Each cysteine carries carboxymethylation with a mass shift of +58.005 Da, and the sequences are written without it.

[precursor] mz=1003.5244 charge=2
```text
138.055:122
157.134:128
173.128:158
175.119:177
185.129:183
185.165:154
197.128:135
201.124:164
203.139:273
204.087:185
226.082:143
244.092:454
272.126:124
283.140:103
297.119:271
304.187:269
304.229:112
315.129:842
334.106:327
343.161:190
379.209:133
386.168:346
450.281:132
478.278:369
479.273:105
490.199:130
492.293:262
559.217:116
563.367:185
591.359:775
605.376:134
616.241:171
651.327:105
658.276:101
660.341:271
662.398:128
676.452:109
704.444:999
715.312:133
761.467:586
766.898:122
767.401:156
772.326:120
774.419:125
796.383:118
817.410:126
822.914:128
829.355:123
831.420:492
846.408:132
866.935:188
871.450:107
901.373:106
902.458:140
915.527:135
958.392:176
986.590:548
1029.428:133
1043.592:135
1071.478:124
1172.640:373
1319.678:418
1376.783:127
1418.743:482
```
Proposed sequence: VLGAHILGPGAGEM(ox)VNEAALA
Posterior probability: 99%
Monoisotopic mass: 2005.0303 Da | Matched intensity: 67% | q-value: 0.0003
Annotated peaks: [(704.444, "b7"), (315.129, "internal NEA"), (591.359, "b6"), (761.467, "b8"), (831.420, "b17^2+"), (1418.743, "b15"), (244.092, "internal NE"), (1319.678, "b14"), (1172.640, "b13"), (478.278, "b5"), (386.168, "internal NEAA"), (334.106, "internal GEM(ox)"), (203.139, "y2"), (660.341, "b14^2+"), (297.119, "internal NEA-H2O"), (343.161, "internal VNE"), (866.935, "b18^2+"), (563.367, "a6"), (185.129, "y2-H2O"), (767.401, "b16^2+ 13C"), (185.165, "a2"), (226.082, "internal NE-H2O"), (902.458, "b19^2+"), (1043.592, "b12"), (379.209, "internal LGAH"), (450.281, "a5"), (490.199, "internal EM(ox)VN"), (822.914, "b17-NH3^2+"), (272.126, "internal EAA"), (766.898, "b16^2+"), (559.217, "internal PGAGEM(ox)"), (676.452, "a7"), (283.140, "internal GPGA")]

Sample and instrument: Organisms in this study: Callithrix jacchus and Mus musculus. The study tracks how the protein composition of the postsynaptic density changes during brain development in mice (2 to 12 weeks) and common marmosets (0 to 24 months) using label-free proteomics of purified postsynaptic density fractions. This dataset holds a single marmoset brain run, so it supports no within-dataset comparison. Proteolysis: trypsin. Fragmentation by HCD; spectra measured on Q Exactive HF-X.